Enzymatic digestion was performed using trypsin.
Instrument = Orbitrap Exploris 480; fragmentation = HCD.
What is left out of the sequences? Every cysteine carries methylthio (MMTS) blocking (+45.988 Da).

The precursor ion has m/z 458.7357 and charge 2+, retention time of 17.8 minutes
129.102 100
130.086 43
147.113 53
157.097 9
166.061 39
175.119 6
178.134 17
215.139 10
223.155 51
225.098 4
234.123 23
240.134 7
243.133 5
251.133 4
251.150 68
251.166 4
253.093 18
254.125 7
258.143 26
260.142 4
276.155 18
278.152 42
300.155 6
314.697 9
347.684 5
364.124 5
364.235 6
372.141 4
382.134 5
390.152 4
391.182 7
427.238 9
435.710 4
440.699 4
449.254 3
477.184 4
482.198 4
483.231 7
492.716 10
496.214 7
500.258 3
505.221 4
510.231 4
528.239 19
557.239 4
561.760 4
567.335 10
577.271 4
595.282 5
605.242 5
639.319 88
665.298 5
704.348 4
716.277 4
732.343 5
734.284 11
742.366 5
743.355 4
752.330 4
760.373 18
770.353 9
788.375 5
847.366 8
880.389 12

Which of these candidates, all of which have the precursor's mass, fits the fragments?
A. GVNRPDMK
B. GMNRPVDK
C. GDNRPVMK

Answer A: GVNRPDMK. Matched b and y ions stand at 7 for A, 2 for B and 4 for C.

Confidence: strong
Fragment assignments: 129.102 (a2) | 130.086 (y1-NH3) | 147.113 (y1) | 157.097 (b2) | 260.142 (y2-H2O) | 278.152 (y2) | 427.238 (b4) | 483.231 (int(NRPD)) | 639.319 (b6) | 742.366 (y6-H2O) | 743.355 (y6-NH3) | 760.373 (y6) | 770.353 (b7)